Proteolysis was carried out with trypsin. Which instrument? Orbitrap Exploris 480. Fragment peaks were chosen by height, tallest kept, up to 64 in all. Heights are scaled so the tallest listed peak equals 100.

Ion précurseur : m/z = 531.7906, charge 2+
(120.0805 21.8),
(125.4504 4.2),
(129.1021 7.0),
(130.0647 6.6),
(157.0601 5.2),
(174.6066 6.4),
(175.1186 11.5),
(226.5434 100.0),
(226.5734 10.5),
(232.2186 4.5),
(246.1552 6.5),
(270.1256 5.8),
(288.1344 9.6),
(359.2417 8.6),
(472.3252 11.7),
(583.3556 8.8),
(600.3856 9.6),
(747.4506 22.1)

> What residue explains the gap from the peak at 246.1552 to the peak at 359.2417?
The gap equals 113.0865 and corresponds to leucine or isoleucine (L/I), which has a residue mass of 113.0841.

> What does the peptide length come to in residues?
A total of 8 residues.

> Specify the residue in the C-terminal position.
R (arginine).

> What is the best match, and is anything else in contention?
EWFQILAR
Match probability: 99%
Next best: none

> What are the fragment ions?
120.0805 -> immonium F | 175.1186 -> y1 | 246.1552 -> y2 | 288.1344 -> a2 | 359.2417 -> y3 | 472.3252 -> y4 | 583.3556 -> y5-NH3 | 600.3856 -> y5 | 747.4506 -> y6

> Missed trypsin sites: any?
No missed sites.

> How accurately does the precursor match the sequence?
That is an error of +0.8 ppm, since the calculated m/z is 531.7902.

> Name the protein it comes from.
HECT-type E3 ubiquitin transferase (DAEQUDRAFT_686447, A0A165SKQ5, Daedalea quercina), residues 3349 to 3356; number of other genes with the same peptide: 1.

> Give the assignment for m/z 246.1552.
The identity of the m/z 246.1552 peak is y2: the last 2 residues (AR), charge 1+.